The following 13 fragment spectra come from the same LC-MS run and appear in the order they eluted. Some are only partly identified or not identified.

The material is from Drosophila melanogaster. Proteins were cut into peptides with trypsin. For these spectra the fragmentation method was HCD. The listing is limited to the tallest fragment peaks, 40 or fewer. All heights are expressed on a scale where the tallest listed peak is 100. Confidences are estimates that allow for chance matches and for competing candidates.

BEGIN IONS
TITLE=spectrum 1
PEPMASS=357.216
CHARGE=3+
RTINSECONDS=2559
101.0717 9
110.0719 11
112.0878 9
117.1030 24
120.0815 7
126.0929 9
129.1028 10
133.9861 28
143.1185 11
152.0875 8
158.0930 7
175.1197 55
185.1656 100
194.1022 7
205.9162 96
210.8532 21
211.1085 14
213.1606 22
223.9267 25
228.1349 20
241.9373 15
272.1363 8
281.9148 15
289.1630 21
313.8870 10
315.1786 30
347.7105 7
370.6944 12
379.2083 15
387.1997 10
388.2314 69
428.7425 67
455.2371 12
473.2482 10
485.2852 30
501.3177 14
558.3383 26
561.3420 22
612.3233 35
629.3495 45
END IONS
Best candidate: VIVQPSNRR selected as M+1 (firm, 98%)
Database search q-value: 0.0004
Annotated peaks: immonium Q 101.0717, immonium R-NH3 112.0878, y1-NH3 158.0930, y1 175.1197, a2 185.1656, b2 213.1606, int(VQ) 228.1349, y5++ 315.1786, y6-NH3++ 370.6944, y6++ 379.2083, y7++ 428.7425, int(PSNR) 455.2371, y8++ 485.2852, y5-NH3 612.3233, y5 629.3495

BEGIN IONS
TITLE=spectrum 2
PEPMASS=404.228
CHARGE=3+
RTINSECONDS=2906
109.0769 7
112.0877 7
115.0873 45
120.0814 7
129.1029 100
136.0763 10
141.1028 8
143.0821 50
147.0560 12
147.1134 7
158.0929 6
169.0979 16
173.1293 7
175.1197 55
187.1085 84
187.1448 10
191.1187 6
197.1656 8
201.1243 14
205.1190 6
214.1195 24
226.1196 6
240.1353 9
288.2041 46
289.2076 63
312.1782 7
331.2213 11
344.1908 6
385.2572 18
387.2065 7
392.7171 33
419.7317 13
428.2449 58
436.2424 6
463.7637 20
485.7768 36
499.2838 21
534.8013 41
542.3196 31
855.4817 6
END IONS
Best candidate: AAAAAPGGAIERR (firm, 99%)
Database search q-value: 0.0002; Organism: Drosophila melanogaster
Annotated peaks: immonium R-NH3 112.0877, a2 115.0873, b2 143.0821, y1-NH3 158.0929, y1 175.1197, b3 214.1195, int(APG) 226.1196, int(AAP) 240.1353, y2 331.2213, y8-NH3++ 419.7317, y8++ 428.2449, y9++ 463.7637, y10++ 499.2838, y11++ 534.8013, y8 855.4817

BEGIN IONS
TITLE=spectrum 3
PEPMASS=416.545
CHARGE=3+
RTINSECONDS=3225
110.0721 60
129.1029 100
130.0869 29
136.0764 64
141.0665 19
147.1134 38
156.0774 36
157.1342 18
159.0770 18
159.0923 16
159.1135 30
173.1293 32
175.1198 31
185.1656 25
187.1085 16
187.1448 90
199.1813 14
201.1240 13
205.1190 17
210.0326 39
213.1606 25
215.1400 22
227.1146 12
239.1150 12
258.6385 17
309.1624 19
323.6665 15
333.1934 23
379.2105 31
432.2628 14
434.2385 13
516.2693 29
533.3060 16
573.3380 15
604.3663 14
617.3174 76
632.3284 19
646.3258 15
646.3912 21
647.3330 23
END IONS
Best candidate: GEHSGGYKVWK (fair, 65%)
Annotated peaks: immonium H 110.0721, y1-H2O 129.1029, y1-NH3 130.0869, immonium Y 136.0764, y1 147.1134, a2 159.0770, immonium W 159.0923, y2 333.1934, y3 432.2628

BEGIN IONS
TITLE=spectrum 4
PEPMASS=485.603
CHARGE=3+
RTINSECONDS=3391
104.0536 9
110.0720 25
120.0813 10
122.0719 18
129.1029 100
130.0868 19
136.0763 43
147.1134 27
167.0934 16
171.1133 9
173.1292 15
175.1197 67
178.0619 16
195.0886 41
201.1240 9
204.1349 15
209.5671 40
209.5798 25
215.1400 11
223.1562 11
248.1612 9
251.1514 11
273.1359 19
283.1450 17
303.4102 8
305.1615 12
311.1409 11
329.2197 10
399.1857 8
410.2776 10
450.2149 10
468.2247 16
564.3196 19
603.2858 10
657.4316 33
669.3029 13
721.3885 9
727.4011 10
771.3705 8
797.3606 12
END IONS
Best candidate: GHLDKMDPAKITK selected as M+1 (good, 85%)
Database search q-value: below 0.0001; Organism: Drosophila melanogaster
Annotated peaks: immonium M 104.0536, immonium H 110.0720, y1-H2O 129.1029, y1-NH3 130.0868, y1 147.1134, a2 167.0934, b2 195.0886, y2 248.1612, y6++ 329.2197, b7++ 399.1857, int(PAKI) 410.2776, y6 657.4316, parent++ 727.4011, b7 797.3606

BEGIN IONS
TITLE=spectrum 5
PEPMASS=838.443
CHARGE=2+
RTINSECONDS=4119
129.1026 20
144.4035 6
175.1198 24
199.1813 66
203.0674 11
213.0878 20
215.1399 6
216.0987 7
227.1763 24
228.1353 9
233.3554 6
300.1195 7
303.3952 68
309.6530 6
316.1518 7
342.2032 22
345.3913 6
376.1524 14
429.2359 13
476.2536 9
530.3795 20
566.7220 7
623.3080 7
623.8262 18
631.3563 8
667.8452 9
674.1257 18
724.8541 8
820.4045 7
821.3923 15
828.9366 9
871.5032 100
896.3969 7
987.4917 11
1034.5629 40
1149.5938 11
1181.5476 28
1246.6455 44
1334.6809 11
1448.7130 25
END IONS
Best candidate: LLDSPDYPEDVKKR selected as M+1 (firm, 99%)
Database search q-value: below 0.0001; Organism: Drosophila melanogaster
Annotated peaks: y1 175.1198, a2 199.1813, int(DS) 203.0674, int(PD) 213.0878, b2 227.1763, int(DSP) 300.1195, int(LDS) 316.1518, b3 342.2032, int(PDY) 376.1524, b4 429.2359, y4 530.3795, b6-H2O 623.3080, y10++ 623.8262, y12++ 724.8541, parent-H2O++ 828.9366, y7 871.5032, y8 1034.5629, y9 1149.5938, y10 1246.6455, y12 1448.7130

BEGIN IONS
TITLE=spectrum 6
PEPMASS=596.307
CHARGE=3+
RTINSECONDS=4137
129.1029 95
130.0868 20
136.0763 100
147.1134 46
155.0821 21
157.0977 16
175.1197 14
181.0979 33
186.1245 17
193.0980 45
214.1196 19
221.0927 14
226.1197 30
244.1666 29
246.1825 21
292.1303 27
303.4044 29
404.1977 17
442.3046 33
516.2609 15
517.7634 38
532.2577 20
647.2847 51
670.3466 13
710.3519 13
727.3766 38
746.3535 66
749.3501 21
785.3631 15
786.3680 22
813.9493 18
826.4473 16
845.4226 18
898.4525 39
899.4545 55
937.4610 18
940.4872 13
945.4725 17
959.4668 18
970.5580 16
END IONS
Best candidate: GVNKDVNVNVVDQC(cam)PK selected as M+2 (firm, 99%)
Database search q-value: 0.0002
Annotated peaks: a2 129.1029, y1-NH3 130.0868, y1 147.1134, b2 157.0977, int(VN-CO) 186.1245, int(VN) 214.1196, y2 244.1666, y3 404.1977, y4 532.2577, y5 647.2847, b7-NH3 710.3519, b7 727.3766, y6 746.3535, b8 826.4473, y7 845.4226, b9 940.4872, y8 959.4668

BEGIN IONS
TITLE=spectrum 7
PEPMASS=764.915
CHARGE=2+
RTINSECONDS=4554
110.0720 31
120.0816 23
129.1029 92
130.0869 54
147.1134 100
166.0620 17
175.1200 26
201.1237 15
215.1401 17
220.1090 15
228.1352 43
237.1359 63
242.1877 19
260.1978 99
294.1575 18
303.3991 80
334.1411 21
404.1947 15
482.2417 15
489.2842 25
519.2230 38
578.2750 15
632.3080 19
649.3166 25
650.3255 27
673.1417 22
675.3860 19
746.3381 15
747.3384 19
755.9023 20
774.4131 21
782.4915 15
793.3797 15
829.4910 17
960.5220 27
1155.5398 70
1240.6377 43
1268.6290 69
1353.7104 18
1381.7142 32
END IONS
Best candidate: LNENLDRENGILK selected as M+1 (good, 85%)
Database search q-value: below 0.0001; Organism: Drosophila melanogaster
Annotated peaks: y1-H2O 129.1029, y1-NH3 130.0869, y1 147.1134, b2 228.1352, y2-H2O 242.1877, y2 260.1978, b10++ 578.2750, parent-NH3++ 755.9023, y7 829.4910, b10 1155.5398, a11 1240.6377, b11 1268.6290, a12 1353.7104, b12 1381.7142

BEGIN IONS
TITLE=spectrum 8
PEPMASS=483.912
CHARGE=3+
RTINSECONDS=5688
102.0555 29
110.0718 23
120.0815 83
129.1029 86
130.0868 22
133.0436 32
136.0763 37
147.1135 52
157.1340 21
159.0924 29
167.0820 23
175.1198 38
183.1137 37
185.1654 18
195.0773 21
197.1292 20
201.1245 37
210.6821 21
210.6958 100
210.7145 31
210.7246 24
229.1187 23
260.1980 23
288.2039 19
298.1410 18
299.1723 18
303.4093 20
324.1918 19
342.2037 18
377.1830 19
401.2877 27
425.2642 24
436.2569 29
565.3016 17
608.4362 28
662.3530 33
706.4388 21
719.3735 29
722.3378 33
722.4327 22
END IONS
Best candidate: EVLVC(cam)EGPEAFAK selected as M+1 (firm, 99%)
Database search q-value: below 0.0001; Organism: Drosophila melanogaster
Annotated peaks: a1 102.0555, immonium F 120.0815, y1-H2O 129.1029, y1-NH3 130.0868, immonium C(cam) 133.0436, y1 147.1135, y3++ 183.1137, a2 201.1245, b2 229.1187, int(PEA) 298.1410, b3-H2O 324.1918, b3 342.2037, y4 436.2569, y5 565.3016, y6 662.3530, y7 719.3735

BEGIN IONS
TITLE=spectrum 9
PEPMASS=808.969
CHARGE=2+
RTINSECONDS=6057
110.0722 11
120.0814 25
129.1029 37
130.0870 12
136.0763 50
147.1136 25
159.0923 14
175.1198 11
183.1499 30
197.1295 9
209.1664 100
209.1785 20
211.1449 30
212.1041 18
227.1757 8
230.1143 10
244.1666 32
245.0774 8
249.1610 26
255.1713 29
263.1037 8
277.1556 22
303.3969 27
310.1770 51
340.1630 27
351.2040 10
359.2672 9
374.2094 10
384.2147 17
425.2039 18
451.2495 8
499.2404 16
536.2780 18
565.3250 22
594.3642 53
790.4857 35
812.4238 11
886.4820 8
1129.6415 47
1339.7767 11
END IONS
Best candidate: YLPLPNQPVPGPVPK selected as M+1 (firm, 99%)
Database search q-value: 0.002; Organism: Drosophila melanogaster
Annotated peaks: y1-H2O 129.1029, y1-NH3 130.0870, immonium Y 136.0763, y1 147.1136, y2 244.1666, a2 249.1610, b2 277.1556, int(PNQ) 340.1630, int(PVPG) 351.2040, b3 374.2094, y11++ 565.3250, y6 594.3642, y8 790.4857, y11 1129.6415, y13 1339.7767

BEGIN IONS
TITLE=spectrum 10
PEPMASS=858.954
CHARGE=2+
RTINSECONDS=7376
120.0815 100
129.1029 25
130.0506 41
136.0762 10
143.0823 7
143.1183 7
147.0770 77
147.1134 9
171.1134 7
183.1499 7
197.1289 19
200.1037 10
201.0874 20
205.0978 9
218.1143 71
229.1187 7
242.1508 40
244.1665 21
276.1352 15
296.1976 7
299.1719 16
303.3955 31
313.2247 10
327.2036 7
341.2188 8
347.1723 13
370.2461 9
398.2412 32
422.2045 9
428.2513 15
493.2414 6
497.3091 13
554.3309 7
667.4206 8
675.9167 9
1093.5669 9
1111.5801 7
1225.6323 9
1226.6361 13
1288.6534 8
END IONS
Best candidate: AAVVGVGIDNNTLAGFAQ (firm, 99%)
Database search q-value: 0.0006; Organism: Drosophila melanogaster
Annotated peaks: immonium F 120.0815, y1-NH3 130.0506, b2 143.0823, int(AV-CO) 143.1183, y1 147.0770, int(AV) 171.1134, y2-H2O 200.1037, y2-NH3 201.0874, int(GF) 205.0978, y2 218.1143, int(ID) 229.1187, b3 242.1508, int(AGF) 276.1352, a4 313.2247, int(AVVG) 327.2036, b4 341.2188, y3-H2O 347.1723, a5 370.2461, b5 398.2412, y4 422.2045, y5 493.2414, b6 497.3091, b7 554.3309, b8 667.4206, b12-H2O 1093.5669, b12 1111.5801

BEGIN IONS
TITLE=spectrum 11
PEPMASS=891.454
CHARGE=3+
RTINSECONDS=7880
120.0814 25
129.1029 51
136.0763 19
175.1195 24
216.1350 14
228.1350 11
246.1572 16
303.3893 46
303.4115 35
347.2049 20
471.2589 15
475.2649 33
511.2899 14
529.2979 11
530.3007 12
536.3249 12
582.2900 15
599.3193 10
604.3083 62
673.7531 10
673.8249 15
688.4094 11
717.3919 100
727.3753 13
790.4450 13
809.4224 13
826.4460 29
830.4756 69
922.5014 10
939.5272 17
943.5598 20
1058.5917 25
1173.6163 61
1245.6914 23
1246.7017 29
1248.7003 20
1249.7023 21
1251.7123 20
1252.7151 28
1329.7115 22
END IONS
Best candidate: AATNLGAQVIENC(cam)GVDDLLLEQTAR selected as M+1 (good, 95%)
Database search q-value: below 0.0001
Annotated peaks: y1 175.1195, a3 216.1350, int(NL) 228.1350, y2 246.1572, y3 347.2049, b5 471.2589, y4 475.2649, b7-NH3 582.2900, b7 599.3193, y5 604.3083, y6 717.3919, b8 727.3753, b9-NH3 809.4224, b9 826.4460, y7 830.4756, b10-NH3 922.5014, b10 939.5272, y8 943.5598, y9 1058.5917, y10 1173.6163, y12 1329.7115

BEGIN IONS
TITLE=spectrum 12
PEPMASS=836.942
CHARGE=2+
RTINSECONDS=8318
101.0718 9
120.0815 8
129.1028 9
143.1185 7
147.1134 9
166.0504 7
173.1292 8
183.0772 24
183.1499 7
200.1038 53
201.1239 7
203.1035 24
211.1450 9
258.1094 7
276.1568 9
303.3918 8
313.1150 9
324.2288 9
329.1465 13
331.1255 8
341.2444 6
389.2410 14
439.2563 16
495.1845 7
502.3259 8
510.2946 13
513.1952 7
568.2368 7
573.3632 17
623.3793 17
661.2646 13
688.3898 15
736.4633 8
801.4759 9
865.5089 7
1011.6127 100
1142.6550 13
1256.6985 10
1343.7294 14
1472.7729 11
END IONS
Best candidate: AQESNMPLLDAILEK selected as M+1 (firm, 99%)
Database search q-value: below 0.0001
Annotated peaks: immonium Q 101.0718, y1-H2O 129.1028, y1 147.1134, b2-NH3 183.0772, int(PL-CO) 183.1499, b2 200.1038, int(PL) 211.1450, int(QE) 258.1094, y2 276.1568, int(ESN-H2O) 313.1150, int(PLL) 324.2288, b3 329.1465, int(ESN) 331.1255, y3 389.2410, int(PLLD) 439.2563, y4 502.3259, int(PLLDA) 510.2946, b5-NH3 513.1952, y5 573.3632, int(PLLDAI) 623.3793, b6 661.2646, y6 688.3898, y7 801.4759, y9 1011.6127, y10 1142.6550, y11 1256.6985, y12 1343.7294, y13 1472.7729

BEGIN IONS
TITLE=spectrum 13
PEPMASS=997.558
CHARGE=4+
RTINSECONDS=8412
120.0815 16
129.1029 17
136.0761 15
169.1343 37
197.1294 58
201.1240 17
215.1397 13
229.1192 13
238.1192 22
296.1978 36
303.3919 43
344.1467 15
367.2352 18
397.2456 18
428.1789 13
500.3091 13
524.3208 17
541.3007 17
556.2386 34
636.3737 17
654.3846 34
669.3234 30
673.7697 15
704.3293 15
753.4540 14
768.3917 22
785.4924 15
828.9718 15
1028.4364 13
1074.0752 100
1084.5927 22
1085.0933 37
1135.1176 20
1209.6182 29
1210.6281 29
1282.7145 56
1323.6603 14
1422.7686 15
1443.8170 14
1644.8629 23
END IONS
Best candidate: EIGIQLPQSDQLVPVVTPLQGKPYNEENLNGILGALK selected as M+2 (good, 90%)
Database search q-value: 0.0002; Organism: Drosophila melanogaster
Annotated peaks: y1-H2O 129.1029, immonium Y 136.0761, a2 215.1397, int(VPV) 296.1978, int(PVVT) 397.2456, int(PQSD) 428.1789, int(PLQGK) 524.3208, b5 541.3007, int(PQSDQ) 556.2386, b6-H2O 636.3737, b6 654.3846, int(PQSDQL) 669.3234, y8 785.4924, y20++ 1084.5927, y20++ isotope 1085.0933, y21++ 1135.1176, b11 1209.6182, b11 isotope 1210.6281, y24++ 1282.7145, b26++ 1422.7686, y27-H2O++ 1443.8170, y15 1644.8629